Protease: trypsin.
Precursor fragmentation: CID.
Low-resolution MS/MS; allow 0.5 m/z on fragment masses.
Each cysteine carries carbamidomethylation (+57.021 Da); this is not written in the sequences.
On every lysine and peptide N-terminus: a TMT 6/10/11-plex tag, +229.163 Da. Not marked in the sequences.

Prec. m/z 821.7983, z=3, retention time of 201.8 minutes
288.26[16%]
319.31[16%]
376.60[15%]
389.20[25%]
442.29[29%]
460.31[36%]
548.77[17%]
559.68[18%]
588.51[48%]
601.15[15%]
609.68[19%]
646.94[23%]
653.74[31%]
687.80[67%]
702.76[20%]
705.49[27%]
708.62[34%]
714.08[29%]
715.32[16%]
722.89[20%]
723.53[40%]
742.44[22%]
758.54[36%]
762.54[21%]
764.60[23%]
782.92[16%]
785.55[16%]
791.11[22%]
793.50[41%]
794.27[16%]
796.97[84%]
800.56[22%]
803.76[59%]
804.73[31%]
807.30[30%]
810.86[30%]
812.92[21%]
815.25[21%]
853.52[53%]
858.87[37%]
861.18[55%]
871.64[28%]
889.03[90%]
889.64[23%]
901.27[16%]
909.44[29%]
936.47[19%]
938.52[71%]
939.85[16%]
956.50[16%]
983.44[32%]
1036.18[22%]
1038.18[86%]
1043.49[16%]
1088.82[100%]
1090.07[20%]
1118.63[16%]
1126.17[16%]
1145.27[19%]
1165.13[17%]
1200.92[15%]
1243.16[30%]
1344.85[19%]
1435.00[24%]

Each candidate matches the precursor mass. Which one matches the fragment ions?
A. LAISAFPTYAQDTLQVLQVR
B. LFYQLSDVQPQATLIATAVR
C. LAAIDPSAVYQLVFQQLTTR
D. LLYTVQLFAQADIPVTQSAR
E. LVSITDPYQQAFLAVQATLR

Option E, LVSITDPYQQAFLAVQATLR. The matched b and y ions number 3 for A, 3 for B, 1 for C, 3 for D and 14 for E.

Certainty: 0.99
Ion assignments:
- 288.26: y2+
- 389.20: y3+
- 442.29: b2+ or y4-H2O+
- 460.31: y4+
- 588.51: y5+
- 609.68: y11++
- 687.80: b10++ or y6+
- 723.53: b11++
- 758.54: y7+
- 796.97: b12++
- 803.76: y14++
- 853.52: b13++
- 861.18: y15++
- 871.64: y8+
- 889.03: b14++
- 938.52: b15++
- 1038.18: b17++
- 1088.82: b18++
- 1118.63: b8+
- 1145.27: b19++